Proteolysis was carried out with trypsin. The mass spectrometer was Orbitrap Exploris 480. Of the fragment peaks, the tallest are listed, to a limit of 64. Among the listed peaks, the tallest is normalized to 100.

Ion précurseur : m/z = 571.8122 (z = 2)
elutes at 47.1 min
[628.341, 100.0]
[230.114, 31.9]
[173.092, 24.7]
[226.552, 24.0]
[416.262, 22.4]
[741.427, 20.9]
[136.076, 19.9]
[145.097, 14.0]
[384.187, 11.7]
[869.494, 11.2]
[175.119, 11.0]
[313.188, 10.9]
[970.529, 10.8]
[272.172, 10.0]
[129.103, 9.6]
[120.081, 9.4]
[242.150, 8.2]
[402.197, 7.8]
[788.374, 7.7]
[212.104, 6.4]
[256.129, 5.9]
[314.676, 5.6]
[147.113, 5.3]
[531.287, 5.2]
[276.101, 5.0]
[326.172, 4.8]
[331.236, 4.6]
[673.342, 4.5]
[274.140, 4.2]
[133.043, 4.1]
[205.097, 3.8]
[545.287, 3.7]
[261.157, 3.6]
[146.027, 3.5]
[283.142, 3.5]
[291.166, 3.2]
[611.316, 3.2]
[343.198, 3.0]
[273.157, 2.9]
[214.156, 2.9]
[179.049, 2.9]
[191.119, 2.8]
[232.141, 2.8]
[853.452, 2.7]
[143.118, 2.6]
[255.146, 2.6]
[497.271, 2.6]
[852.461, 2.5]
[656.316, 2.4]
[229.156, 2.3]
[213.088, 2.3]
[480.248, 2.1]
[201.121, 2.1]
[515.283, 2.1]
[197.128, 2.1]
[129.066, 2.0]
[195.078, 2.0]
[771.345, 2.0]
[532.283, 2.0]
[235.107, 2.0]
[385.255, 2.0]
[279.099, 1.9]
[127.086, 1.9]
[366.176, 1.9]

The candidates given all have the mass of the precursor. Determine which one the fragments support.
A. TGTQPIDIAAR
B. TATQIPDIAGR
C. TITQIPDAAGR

It's B: TATQIPDIAGR. Counting the matched b and y ions gives 2 for A, 12 for B and 2 for C.

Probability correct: 0.99
Assignments: {"int. AG": 129.07, "a2": 145.10, "b2": 173.09, "y1": 175.12, "int. TQ-H2O": 212.10, "int. PD": 213.09, "int. QI-CO": 214.16, "int. TQ": 230.11, "y2": 232.14, "int. QI": 242.15, "b3-H2O": 256.13, "b3": 274.14, "y6(2+)": 314.68, "int. IPD": 326.17, "int. TQI": 343.20, "b4-H2O": 384.19, "b4": 402.20, "y4": 416.26, "b5-H2O": 497.27, "b5": 515.28, "y5": 531.29, "y6-NH3": 611.32, "y6": 628.34, "y7": 741.43, "y8-NH3": 852.46, "y9": 970.53}